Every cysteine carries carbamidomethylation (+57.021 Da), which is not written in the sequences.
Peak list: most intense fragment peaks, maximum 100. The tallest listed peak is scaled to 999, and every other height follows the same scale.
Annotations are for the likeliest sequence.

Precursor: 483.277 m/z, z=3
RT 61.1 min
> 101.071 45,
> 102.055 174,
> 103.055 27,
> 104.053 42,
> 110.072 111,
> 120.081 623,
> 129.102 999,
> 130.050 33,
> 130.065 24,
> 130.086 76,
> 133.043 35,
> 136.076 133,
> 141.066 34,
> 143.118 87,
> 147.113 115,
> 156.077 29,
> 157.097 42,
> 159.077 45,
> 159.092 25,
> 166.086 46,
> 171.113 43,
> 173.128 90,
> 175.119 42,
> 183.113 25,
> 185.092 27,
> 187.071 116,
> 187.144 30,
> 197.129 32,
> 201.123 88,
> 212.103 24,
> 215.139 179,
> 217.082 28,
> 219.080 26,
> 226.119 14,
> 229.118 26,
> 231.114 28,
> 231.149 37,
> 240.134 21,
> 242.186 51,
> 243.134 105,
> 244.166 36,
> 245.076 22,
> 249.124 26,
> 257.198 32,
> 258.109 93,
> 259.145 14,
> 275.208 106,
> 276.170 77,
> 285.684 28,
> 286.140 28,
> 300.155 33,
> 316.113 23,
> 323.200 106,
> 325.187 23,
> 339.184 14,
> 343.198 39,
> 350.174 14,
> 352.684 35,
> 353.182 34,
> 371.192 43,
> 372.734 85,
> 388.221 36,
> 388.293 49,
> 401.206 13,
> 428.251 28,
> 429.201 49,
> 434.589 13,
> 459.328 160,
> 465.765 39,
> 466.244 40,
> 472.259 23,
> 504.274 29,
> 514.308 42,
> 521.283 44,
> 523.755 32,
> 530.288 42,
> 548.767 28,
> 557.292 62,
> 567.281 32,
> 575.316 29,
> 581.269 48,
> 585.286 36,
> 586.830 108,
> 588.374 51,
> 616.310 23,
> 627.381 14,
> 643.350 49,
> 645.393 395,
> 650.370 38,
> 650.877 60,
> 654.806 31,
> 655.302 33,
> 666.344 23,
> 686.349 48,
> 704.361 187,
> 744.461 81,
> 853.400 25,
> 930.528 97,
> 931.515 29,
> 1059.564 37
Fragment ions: 147.113 is y1 +K | 275.208 is y2 +K | 388.293 is y3 +L | 459.328 is y4 +A | 588.374 is y5 +E | 645.393 is y6 +G | 323.200 is y6^2 | 744.461 is y7 +V | 372.734 is y7^2 | 930.528 is y9 +GE | 465.765 is y9^2 | 1059.564 is y10 +E | 530.288 is y10^2 | 586.830 is y11^2 +L | 650.877 is y12^2 +K | 276.170 is b2 +FK | 575.316 is b5 +LEG | 704.361 is b6 +E | 352.684 is b6^2 | 129.102 is y1-H2O | 130.086 is y1-NH3 | 257.198 is y2-H2O | 285.684 is y5-H2O^2 | 627.381 is y6-H2O | 428.251 is y8-H2O^2 | 521.283 is y10-H2O^2 | 259.145 is b2-NH3 | 686.349 is b6-H2O | 258.109 is GEA internal | 286.140 is GEV internal | 300.155 is LEG internal | 316.113 is EGE internal | 371.192 is GEAL internal | 102.055 is E immonium | 120.081 is F immonium
Interpretation: FKLEGEVGEALKK - 0.99
Modifications: none | Chemical formula: C66H110N16O20 | Intensity explained: 60% | From protein: Macro domain-containing protein (NEMVEDRAFT_v1g201589, A7RST0) | Observed mass: 1446.809 Da | Order not fixed by the main ion series: none

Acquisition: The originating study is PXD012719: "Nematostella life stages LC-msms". The sample originates from Nematostella vectensis. Enzyme used for proteolysis: trypsin. Data were collected with HCD fragmentation on Q Exactive.